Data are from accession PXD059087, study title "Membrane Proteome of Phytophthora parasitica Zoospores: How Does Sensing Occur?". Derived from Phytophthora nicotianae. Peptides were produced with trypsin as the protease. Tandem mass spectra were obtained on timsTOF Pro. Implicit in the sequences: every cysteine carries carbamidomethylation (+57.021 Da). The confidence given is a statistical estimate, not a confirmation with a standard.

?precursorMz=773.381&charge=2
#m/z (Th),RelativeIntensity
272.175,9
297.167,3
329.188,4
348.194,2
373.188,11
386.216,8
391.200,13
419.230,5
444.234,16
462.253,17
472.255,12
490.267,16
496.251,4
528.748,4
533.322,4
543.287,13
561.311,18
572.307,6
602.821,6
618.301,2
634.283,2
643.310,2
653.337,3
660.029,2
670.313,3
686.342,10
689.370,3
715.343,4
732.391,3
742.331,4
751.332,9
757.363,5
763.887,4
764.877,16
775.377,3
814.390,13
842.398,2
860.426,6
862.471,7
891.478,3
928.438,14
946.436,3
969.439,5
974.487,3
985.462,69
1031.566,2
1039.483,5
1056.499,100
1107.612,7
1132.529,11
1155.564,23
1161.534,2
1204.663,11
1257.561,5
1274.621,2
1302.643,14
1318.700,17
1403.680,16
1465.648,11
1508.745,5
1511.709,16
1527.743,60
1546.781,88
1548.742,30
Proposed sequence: AATFVAGNQNWNPR
Estimated probability: 99%
PTMs: none
Chemical formula: C68H100N22O20
Intensity explained: 52%
Bonds covered: 11 of 13
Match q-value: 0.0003
Precursor neutral mass: 1544.747 Da
Fragment ions:
m/z 1056.499: y9
m/z 985.462: y8
m/z 1155.564: y10
m/z 561.311: b6
m/z 1403.680: y12
m/z 490.267: b5
m/z 764.877: precursor-NH3++
m/z 1302.643: y11
m/z 928.438: y7
m/z 391.200: b4
m/z 814.390: y6
m/z 543.287: b6-H2O
m/z 472.255: b5-H2O
m/z 373.188: b4-H2O
m/z 686.342: y5
m/z 272.175: y2
m/z 386.216: y3
m/z 860.426: b9
m/z 1257.561: b12-NH3
m/z 419.230: internal ATFV
m/z 1039.483: y9-NH3
m/z 715.343: b8-NH3
m/z 528.748: y9++
m/z 974.487: b10
m/z 643.310: y11-NH3++
m/z 348.194: internal TFV